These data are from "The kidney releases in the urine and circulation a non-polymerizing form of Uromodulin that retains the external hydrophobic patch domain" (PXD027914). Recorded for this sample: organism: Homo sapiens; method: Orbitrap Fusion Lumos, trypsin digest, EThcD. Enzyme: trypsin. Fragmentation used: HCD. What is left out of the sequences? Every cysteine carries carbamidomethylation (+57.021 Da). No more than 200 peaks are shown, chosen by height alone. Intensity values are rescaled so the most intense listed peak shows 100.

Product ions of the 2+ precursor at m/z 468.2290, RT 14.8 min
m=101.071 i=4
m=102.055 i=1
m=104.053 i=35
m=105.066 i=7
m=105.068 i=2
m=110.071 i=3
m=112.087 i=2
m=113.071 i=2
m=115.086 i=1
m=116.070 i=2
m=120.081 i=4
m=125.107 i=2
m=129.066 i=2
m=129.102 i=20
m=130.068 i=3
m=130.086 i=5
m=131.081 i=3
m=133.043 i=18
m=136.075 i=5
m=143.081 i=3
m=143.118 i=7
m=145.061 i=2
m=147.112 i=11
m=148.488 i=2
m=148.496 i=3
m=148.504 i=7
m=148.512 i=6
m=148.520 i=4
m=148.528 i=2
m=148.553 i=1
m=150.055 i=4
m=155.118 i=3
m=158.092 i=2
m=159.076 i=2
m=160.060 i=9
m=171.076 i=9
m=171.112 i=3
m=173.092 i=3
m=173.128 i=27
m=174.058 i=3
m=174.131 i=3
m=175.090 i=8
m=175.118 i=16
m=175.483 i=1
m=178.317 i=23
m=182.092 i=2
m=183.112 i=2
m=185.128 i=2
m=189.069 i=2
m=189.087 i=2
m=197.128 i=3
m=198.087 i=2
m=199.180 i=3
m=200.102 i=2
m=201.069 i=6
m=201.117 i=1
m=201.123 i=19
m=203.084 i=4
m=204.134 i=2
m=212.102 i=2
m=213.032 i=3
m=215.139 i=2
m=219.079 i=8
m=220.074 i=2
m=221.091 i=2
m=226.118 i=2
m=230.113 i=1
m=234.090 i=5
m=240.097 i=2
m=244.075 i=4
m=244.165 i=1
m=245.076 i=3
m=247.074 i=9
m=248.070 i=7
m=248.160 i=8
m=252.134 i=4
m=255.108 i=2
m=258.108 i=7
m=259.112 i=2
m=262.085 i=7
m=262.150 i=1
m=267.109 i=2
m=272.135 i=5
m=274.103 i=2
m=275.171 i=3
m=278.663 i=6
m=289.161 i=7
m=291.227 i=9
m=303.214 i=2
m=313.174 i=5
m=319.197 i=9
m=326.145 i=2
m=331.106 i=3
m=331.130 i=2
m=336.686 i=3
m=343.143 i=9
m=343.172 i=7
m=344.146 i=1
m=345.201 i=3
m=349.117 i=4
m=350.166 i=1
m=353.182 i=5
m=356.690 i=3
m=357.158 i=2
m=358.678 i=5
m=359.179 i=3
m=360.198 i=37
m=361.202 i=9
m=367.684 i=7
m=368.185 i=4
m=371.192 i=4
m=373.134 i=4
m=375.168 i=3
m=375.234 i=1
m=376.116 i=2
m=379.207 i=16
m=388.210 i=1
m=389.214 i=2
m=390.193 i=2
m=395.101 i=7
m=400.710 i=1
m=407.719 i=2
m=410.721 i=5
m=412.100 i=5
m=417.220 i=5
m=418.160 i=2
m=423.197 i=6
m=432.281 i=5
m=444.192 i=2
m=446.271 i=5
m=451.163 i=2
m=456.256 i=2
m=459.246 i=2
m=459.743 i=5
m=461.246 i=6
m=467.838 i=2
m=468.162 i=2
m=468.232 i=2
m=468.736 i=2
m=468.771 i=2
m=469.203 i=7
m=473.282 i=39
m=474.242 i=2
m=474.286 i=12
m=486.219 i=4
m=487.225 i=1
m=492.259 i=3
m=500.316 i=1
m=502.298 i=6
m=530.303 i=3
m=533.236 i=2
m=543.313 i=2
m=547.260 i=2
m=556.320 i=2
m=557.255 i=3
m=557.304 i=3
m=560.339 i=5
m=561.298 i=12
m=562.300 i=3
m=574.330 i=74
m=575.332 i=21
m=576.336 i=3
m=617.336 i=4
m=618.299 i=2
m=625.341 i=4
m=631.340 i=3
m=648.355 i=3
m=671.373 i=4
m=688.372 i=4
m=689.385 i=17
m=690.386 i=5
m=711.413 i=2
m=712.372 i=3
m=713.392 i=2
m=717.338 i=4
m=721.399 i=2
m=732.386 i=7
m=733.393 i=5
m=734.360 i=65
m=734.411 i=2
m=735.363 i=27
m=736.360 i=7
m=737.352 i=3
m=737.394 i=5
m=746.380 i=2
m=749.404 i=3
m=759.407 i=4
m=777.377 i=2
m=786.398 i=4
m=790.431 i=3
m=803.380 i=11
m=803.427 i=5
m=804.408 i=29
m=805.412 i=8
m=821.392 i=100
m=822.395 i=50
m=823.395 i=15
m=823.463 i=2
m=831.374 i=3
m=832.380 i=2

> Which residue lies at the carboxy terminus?
Lysine, K.

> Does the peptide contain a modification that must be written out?
The answer is no.

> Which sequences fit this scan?
MDEQLATK [0.99]

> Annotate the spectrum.
101.071 imm. Q, 102.055 imm. E, 104.053 imm. M, 129.102 y1-H2O, 130.086 y1-NH3, 147.112 y1, 219.079 a2, 247.074 b2, 248.160 y2, 319.197 y3, 376.116 b3, 432.281 y4, 543.313 y5-NH3, 560.339 y5, 671.373 y6-H2O, 689.385 y6, 690.386 y6 isotope, 786.398 y7-H2O, 804.408 y7, 805.412 y7 isotope

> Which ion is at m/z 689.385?
m/z: 689.385 | Ion: y6 | Description: the last 6 residues (EQLATK), charge 1+

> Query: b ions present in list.
b2 and b3.